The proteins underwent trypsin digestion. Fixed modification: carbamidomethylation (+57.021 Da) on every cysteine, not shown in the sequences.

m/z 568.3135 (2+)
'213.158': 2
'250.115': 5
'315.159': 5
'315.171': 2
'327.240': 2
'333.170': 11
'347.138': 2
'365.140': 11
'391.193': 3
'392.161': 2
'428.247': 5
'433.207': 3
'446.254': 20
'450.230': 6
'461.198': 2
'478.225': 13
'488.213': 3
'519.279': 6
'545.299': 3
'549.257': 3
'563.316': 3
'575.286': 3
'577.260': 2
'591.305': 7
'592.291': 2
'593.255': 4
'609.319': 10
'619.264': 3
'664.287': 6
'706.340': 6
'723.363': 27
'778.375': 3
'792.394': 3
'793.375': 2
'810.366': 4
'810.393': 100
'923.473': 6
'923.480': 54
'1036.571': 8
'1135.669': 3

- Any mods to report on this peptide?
  None.

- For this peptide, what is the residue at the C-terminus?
  Residue: lysine (K).

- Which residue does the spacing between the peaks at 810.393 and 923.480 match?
  The step is 113.087; leucine or isoleucine (L/I) has residue mass 113.084 and matches it.

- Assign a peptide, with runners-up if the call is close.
  VLISNYIDAK (99%)

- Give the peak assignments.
  y(3) at 333.170; y(4) at 446.254; y(5) at 609.319; y(6) at 723.363; y(7) at 810.393; y(8) at 923.480; y(9) at 1036.571; b(2) at 213.158; y(3)-H2O at 315.159; y(4)-H2O at 428.247; y(5)-H2O at 591.305; y(5)-NH3 at 592.291; y(6)-NH3 at 706.340; y(7)-NH3 at 793.375; int SNY at 365.140; int NYI at 391.193; int ISNY at 478.225